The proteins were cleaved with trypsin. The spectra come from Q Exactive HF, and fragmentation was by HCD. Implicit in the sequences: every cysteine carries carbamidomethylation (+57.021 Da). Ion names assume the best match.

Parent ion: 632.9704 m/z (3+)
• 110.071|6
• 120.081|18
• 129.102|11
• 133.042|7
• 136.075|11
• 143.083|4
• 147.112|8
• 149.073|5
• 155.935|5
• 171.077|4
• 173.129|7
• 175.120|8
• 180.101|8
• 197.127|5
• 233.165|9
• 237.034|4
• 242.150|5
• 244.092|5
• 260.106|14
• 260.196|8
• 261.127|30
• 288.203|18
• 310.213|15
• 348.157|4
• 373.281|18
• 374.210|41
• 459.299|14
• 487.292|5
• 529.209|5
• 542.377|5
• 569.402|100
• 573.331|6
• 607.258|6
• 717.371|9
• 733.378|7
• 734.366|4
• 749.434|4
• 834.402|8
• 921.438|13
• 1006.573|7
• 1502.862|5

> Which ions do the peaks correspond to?
* 133.042 = imm. C(cam)
* 175.120 = y1
* 260.106 = b2
* 288.203 = y2
* 573.331 = y5
* 607.258 = b5
* 733.378 = y6
* 834.402 = y7
* 921.438 = y8

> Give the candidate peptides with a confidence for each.
MQISM(ox)LQQSTCGLDLR, probability 0.98

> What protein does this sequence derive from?
Sushi repeat-containing protein SRPX2 (SRPX2, O60687), residues 359 to 374.

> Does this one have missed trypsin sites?
No missed cleavages.